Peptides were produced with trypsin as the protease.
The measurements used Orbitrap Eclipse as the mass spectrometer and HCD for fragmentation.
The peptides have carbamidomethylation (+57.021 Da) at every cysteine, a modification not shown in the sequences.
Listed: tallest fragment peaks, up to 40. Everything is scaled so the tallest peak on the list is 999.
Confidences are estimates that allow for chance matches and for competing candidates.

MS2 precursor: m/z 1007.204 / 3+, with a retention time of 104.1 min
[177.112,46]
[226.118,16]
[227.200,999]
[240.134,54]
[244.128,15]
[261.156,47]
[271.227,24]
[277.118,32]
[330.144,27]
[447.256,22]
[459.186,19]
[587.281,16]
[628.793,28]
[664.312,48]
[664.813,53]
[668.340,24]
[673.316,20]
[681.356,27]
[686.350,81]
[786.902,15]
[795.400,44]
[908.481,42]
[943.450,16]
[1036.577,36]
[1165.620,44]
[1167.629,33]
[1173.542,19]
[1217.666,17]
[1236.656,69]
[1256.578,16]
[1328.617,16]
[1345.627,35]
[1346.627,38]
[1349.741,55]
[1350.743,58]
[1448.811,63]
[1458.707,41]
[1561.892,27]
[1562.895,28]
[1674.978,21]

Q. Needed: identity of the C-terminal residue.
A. Lysine (K)

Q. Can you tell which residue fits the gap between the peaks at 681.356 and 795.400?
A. The step is 114.044; asparagine (N) has residue mass 114.043 and matches it.

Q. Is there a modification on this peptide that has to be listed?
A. Yes, it bears cyclisation to pyroglutamate on the N-terminus.

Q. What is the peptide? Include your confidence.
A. [Gln->pyro-Glu]-QAFEKVGEATETALIVLAEKLNSFSVNK (secure, 99%)

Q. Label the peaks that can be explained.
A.
244.128 y(2)-NH3
261.156 y(2)
277.118 internal FE
330.144 b(3)
447.256 y(4)
459.186 b(4)
587.281 b(5)
628.793 b(12)-H2O++
664.312 b(13)-H2O++
664.813 b(13)-H2O++ 13C
668.340 b(6)-H2O
673.316 b(13)++
681.356 y(6)
686.350 b(6)
795.400 y(7)
908.481 y(8)
943.450 b(9)
1036.577 y(9)
1165.620 y(10)
1167.629 y(22)++
1173.542 b(11)
1236.656 y(11)
1256.578 b(12)-H2O
1345.627 b(13)
1346.627 b(13) 13C
1349.741 y(12)
1350.743 y(12) 13C
1448.811 y(13)
1458.707 b(14)
1561.892 y(14)
1562.895 y(14) 13C
1674.978 y(15)

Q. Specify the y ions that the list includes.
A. y2, y4, y6, y7, y8, y9, y10, y11, y12, y13, y14, y15 and y22.

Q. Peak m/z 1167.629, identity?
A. m/z: 1167.629 | Ion: y(22)++ | Description: the last 22 residues (GEATETALIVLAEKLNSFSVNK), charge 2+

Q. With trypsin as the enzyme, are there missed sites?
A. Yes; the enzyme missed 2, after K5 and K20.